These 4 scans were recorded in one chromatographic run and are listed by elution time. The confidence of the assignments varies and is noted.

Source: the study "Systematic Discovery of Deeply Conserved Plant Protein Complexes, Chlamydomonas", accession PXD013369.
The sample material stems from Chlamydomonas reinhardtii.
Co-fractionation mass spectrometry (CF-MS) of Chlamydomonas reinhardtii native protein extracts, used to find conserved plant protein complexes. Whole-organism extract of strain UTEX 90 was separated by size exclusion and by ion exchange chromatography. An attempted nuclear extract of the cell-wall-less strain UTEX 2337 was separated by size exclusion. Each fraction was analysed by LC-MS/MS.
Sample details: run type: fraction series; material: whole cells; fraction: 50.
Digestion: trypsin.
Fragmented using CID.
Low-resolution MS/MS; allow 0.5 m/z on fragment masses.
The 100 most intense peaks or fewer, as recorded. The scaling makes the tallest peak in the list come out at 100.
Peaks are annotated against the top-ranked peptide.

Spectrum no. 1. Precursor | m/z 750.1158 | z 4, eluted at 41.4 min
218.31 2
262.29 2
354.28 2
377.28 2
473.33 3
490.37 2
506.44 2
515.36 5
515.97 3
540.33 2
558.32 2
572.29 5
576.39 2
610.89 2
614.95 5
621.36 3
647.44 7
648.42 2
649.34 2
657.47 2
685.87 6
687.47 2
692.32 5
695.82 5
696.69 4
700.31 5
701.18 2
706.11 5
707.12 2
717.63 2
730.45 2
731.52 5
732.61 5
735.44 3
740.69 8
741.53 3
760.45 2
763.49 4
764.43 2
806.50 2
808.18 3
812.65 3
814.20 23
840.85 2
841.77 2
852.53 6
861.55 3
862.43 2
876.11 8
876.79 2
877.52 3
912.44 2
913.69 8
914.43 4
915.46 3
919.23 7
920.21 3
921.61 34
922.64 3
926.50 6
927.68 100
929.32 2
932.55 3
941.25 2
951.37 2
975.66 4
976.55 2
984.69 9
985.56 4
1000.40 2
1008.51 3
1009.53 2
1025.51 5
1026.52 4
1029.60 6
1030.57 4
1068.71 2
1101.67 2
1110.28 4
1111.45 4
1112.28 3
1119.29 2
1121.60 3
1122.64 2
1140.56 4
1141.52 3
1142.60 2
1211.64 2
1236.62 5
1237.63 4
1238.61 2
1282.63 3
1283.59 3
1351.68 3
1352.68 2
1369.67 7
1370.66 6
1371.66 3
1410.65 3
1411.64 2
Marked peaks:
* 576.39 = y5
* 647.44 = y6
* 648.42 = y6 iso1
* 740.69 = b20-H2O^3 or b20-NH3^3
* 814.20 = y22^3
* 913.69 = y25^3
* 921.61 = y17^2
* 927.68 = b16^2
* 932.55 = y9
* 984.69 = b17^2
* 1029.60 = y10
* 1030.57 = y10 iso1
* 1369.67 = y25^2
Suggested sequence: EEIADPEDKKPEGWDDIPATIADKDAK with an M+1 precursor
Reliability: secure
Other candidates: none
Chemical formula: C130H202N32O49
Calculated monoisotopic mass: 2995.4298 Da
Source protein: Calreticulin (Q9STD3)

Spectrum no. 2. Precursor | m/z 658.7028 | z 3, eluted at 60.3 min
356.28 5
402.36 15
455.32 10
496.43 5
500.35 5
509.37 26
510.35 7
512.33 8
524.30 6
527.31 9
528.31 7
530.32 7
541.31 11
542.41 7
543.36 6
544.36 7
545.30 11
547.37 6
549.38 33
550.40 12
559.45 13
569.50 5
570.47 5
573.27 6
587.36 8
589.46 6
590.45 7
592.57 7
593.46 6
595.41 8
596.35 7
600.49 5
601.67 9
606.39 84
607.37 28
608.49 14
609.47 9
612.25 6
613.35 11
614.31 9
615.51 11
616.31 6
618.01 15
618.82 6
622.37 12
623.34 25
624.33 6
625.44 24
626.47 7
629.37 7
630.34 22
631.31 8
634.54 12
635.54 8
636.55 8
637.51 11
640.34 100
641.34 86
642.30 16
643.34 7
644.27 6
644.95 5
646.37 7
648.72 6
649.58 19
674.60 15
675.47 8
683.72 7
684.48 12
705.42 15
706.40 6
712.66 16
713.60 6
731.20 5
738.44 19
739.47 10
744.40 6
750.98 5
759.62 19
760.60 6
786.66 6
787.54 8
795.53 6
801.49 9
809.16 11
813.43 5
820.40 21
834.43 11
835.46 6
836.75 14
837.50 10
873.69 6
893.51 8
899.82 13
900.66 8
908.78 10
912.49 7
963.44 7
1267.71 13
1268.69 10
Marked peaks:
* 356.28 = b4
* 402.36 = y3
* 455.32 = b5
* 512.33 = b6
* 549.38 = y4
* 550.40 = y4 iso1
* 606.39 = y5
* 618.01 = y11^2
* 625.44 = b7
* 626.47 = b7 iso1
* 634.54 = b13^2
* 674.60 = y12^2
* 705.42 = y6
* 706.40 = y6 iso1
* 712.66 = b15^2
* 738.44 = b8
* 739.47 = b8 iso1
* 759.62 = y14^2
* 795.53 = b9
* 809.16 = y15^2
* 834.43 = y7
* 835.46 = y7 iso1
* 899.82 = b18^2 or y17-H2O^2
* 908.78 = y17^2
* 963.44 = y8
* 1267.71 = b13
* 1268.69 = b13 iso1
Suggested sequence: GVAQVGLLGTLEEVGFNIR with an M+2 precursor
Reliability: secure
Other candidates: none
Chemical formula: C88H146N24O27
Calculated monoisotopic mass: 1971.0789 Da
Source protein: Uncharacterized protein (CHLRE_02g099800v5, A0A2K3E286)

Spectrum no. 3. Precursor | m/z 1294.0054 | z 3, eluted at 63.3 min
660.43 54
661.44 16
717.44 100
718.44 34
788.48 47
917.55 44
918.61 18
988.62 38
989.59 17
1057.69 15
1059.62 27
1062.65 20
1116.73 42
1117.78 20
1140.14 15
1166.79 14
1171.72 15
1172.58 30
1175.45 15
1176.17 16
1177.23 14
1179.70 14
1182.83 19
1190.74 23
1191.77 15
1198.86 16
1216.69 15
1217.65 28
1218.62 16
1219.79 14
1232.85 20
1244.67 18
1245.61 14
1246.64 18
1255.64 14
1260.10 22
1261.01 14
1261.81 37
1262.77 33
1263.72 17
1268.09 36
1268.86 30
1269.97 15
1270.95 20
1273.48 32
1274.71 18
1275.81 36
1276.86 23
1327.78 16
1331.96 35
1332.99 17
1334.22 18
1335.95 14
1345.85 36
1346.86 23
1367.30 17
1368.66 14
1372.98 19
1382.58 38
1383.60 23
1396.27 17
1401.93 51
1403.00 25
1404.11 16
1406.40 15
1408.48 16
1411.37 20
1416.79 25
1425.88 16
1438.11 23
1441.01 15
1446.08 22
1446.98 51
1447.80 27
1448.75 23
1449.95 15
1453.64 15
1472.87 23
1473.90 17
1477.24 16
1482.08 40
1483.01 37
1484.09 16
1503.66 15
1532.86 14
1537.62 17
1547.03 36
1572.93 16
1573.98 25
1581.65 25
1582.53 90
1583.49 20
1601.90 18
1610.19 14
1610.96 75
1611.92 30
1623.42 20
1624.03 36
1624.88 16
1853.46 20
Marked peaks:
* 660.43 = y5
* 661.44 = y5 iso1
* 717.44 = y6
* 718.44 = y6 iso1
* 788.48 = y7
* 917.55 = y8
* 918.61 = y8 iso1
* 988.62 = y9
* 989.59 = y9 iso1
* 1059.62 = y10
* 1062.65 = b9
* 1116.73 = y11
* 1117.78 = y11 iso1
* 1176.17 = b22^2
* 1216.69 = y25^2
* 1217.65 = y12
* 1218.62 = y12 iso1
* 1232.85 = b23^2
* 1268.09 = b24^2
* 1327.78 = y14-H2O
* 1345.85 = y14
* 1346.86 = y14 iso1
* 1382.58 = b27^2
* 1411.37 = b28^2
* 1416.79 = y15
* 1446.98 = b29^2
* 1547.03 = b31^2
* 1582.53 = b32^2
* 1601.90 = b33-H2O^2
* 1610.96 = b33^2
* 1853.46 = b37^2
Suggested sequence: VLQLGYQLFQ(+0.98)AGEYGNLAELAALAGATGAAEAGPQFLR
Reliability: uncertain
Other candidates: VLQLGYQLFQAGEYGN(+0.98)LAELAALAGATGAAEAGPQFLR, outside chance; VLQ(+0.98)LGYQLFQAGEYGNLAELAALAGATGAAEAGPQFLR, outside chance; VLQLGYQ(+0.98)LFQAGEYGNLAELAALAGATGAAEAGPQFLR, outside chance

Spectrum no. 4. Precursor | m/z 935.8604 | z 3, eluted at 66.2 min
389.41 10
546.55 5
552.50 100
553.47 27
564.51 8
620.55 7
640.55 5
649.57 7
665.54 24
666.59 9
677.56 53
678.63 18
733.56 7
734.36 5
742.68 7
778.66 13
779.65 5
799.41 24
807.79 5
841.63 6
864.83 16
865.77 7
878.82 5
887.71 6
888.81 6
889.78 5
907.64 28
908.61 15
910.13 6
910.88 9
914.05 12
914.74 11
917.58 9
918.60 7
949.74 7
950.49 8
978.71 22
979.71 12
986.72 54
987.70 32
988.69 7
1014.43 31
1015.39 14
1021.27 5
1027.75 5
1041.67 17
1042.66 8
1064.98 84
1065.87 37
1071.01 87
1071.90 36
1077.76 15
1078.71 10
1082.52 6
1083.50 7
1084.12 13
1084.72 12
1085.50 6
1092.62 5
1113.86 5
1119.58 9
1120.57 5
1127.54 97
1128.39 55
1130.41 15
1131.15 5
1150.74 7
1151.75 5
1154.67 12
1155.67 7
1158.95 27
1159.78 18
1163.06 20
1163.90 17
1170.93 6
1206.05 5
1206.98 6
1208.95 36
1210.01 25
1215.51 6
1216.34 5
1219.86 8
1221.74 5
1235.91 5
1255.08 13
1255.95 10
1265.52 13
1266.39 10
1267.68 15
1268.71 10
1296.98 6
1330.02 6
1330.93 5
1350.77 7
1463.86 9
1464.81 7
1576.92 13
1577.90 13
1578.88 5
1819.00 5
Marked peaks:
* 389.41 = y3
* 546.55 = b5
* 552.50 = y4
* 553.47 = y4 iso1
* 665.54 = y5
* 666.59 = y5 iso1
* 677.56 = b6
* 678.63 = b6 iso1
* 733.56 = b14-H2O^2
* 742.68 = b14^2
* 778.66 = y6
* 779.65 = y6 iso1
* 799.41 = b15^2
* 864.83 = b16^2
* 887.71 = b8
* 907.64 = y7
* 908.61 = y7 iso1
* 910.13 = y16^2
* 914.05 = b17^2
* 949.74 = b18^2
* 978.71 = y8
* 979.71 = y8 iso1
* 986.72 = b9
* 987.70 = b9 iso1
* 1014.43 = b19^2
* 1064.98 = y19^2
* 1071.01 = b20^2
* 1077.76 = y9
* 1078.71 = y9 iso1
* 1127.54 = b21^2
* 1130.41 = y20^2
* 1154.67 = b11
* 1155.67 = b11 iso1
* 1158.95 = y21^2
* 1208.95 = b22^2 or y10
* 1215.51 = y22^2
* 1235.91 = b12-H2O
* 1265.52 = b23^2
* 1296.98 = y23^2
* 1330.02 = b24^2
* 1819.00 = y16
Suggested sequence: IVYLGMPLVPAVTELMVAELLYLEK with an M+1 precursor
Reliability: secure
Other candidates: none
Chemical formula: C133H218N26O35S2
Calculated monoisotopic mass: 2803.5519 Da
Source protein: ATP-dependent Clp protease proteolytic subunit (CHLRE_07g331500v5, A8IH07)